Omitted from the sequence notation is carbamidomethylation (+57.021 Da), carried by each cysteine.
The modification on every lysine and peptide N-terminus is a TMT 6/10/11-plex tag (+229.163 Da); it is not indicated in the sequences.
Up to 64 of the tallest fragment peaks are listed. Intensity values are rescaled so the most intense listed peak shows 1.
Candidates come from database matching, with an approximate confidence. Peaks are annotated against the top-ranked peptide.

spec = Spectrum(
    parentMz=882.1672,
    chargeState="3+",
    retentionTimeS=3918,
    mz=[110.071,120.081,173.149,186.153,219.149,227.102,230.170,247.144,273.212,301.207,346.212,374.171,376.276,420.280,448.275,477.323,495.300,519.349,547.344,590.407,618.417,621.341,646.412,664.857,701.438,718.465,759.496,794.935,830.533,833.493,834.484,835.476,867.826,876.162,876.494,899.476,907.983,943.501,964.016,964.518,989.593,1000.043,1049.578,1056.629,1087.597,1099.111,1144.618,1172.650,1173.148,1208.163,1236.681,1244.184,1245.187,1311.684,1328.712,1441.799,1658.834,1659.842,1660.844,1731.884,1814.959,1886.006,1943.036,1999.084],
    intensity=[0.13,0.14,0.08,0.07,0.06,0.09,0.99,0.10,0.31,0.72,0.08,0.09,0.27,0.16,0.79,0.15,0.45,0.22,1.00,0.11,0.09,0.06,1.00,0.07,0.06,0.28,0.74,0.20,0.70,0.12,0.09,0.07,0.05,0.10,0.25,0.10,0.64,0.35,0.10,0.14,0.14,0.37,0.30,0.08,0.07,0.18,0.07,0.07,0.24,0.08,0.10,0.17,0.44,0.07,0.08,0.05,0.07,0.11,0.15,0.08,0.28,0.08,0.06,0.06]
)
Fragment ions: 110.071: imm(H); 120.081: imm(F); 219.149: internal FV-CO; 227.102: internal PE; 230.170: intact tag; 247.144: internal FV; 273.212: a1; 301.207: b1; 346.212: internal FVV; 374.171: internal PEF; 376.276: y1; 420.280: a2; 448.275: b2; 477.323: y2; 495.300: y6^2; 519.349: a3; 547.344: b3; 590.407: y3; 618.417: a4; 621.341: y8^2; 646.412: b4; 664.857: y9^2; 701.438: y4-NH3; 718.465: y4; 759.496: b5; 794.935: y11^2; 830.533: b6; 833.493: y5; 876.162: precursor-H2O^3; 876.494: precursor-NH3^3; 899.476: y13-NH3^2; 907.983: y13^2; 943.501: y14^2; 964.016: b15^2; 964.518: b15^2 M+1; 989.593: y6; 1000.043: y15^2; 1049.578: y16^2; 1056.629: b8; 1087.597: y7-NH3; 1099.111: y17^2; 1172.650: y18^2; 1311.684: y9-NH3; 1328.712: y9; 1441.799: y10; 1814.959: y13; 1886.006: y14; 1999.084: y15
Match: AFVVLAPEFLSHDRDQLTK, high, 99%
Monoisotopic mass: 2643.4790 Da
Precursor mass error: +0.3 ppm
Cleavages seen: 16 of 18
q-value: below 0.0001
Protein match: Acyl-coenzyme A synthetase ACSM2, mitochondrial (Acsm2, Q8K0L3)
Protein positions: 508-526
Species: Mus musculus
Residues the ladder does not order: P7-E8, H12-D13

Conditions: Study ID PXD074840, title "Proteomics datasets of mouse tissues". Source species: Mus musculus. Digest: trypsin. Fragment spectra were generated by HCD and measured on Orbitrap Exploris 240.